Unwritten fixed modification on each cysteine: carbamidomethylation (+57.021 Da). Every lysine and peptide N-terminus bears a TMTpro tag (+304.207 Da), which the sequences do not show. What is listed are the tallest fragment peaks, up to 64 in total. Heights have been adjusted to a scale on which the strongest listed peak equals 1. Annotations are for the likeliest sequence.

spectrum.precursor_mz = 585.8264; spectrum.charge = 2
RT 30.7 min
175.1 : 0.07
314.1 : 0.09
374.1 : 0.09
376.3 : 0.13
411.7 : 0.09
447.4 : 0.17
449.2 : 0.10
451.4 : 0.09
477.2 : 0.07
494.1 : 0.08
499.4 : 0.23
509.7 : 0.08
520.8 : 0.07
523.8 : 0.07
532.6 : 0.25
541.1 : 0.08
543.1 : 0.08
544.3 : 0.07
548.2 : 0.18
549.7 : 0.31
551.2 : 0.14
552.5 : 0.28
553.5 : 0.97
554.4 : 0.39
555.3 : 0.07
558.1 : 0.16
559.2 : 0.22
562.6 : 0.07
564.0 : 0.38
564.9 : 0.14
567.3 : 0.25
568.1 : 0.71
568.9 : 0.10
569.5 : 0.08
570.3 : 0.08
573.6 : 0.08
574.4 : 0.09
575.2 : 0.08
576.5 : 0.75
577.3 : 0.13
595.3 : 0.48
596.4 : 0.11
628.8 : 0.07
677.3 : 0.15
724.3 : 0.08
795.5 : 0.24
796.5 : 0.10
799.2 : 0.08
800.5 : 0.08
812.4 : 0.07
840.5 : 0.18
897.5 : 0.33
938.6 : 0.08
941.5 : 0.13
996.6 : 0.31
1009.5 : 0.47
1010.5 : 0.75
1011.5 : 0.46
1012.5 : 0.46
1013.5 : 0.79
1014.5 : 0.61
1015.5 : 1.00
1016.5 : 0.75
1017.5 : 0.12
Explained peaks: 175.1 (y1 +R); 595.3 (y5); 724.3 (y6 +E); 795.5 (y7 +A); 376.3 (b1 +A); 447.4 (b2 +A); 677.3 (b4 +ET); 840.5 (b5 +Y); 897.5 (b6 +G); 996.6 (b7 +V); 314.1 (y3-NH3); 477.2 (y4-NH3); 596.4 (y5 isotope); 796.5 (y7 isotope)
ID: AAETYGVR (confidence 0.99)
Mods: only the fixed ones; Elemental formula: C45[13C]7H84N12[15N]2O16; Monoisotopic mass: 1169.6365 Da; Mass error: +1.5 ppm; Explained intensity: 16%; Backbone bonds with an ion: 7 of 7; Organism: Homo sapiens; Residues whose order the peaks leave open: none

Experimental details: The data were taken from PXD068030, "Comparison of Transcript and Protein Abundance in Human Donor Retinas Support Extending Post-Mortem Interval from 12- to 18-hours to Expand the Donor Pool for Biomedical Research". The biological source of the sample is Homo sapiens. Recorded for this sample: material: retina (macular punch inferior to fovea); mixed in multiplex: post-mortem interval 12 h and 18 h, 7 donors; fraction: high pH fraction 17% acetonitrile. For digestion, trypsin was used. MS/MS on Orbitrap Eclipse, fragmentation by CID. MS2 resolution: low (0.5 m/z tolerance).